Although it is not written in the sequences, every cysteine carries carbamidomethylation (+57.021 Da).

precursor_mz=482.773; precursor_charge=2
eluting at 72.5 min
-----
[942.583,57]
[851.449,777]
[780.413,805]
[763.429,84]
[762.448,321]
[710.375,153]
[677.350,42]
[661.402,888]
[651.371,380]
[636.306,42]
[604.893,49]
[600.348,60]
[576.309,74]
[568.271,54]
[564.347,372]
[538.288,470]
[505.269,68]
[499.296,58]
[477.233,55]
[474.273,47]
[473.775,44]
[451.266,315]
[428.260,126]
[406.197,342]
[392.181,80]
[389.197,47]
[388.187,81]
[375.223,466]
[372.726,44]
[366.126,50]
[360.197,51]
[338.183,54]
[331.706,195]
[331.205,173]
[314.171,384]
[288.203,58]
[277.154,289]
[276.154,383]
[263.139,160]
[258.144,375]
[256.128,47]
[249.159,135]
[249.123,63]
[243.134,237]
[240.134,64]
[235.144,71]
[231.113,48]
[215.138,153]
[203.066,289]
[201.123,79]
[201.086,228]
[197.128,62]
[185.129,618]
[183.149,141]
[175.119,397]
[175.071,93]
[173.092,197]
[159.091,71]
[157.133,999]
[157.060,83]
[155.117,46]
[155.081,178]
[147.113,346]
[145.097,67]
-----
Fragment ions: 147.11 y1 +K, 276.15 y2 +E, 375.22 y3 +V, 538.29 y4 +Y, 651.37 y5 +L, 780.41 y6 +E, 851.45 y7 +A, 185.13 b2 +LA, 314.17 b3 +E, 258.14 y2-H2O, 157.13 a2, 173.09 AE-CO internal, 201.09 AE internal, 215.14 EL-CO internal, 235.14 YV-CO internal, 243.13 EL internal, 249.16 LY-CO internal, 263.14 YV internal, 277.15 LY internal, 388.19 ELY-H2O internal, 392.18 YVE internal, 406.20 ELY internal, 477.23 AELY internal, 505.27 ELYV internal
Sequence: LAELYVEK (firm)
PTMs: none | Molecular formula: C45H73N9O14 | Matched intensity: 61% | Bond coverage: 7 of 7 | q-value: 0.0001 | Stretches of unproven order: none

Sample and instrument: Recorded for this sample: organism: Bdellovibrio bacteriovorus; material: cells; extract: whole cell extract; method: Q Exactive, HCD, 120 min gradient. Protein digestion was performed with trypsin. Tandem mass spectra were obtained by HCD.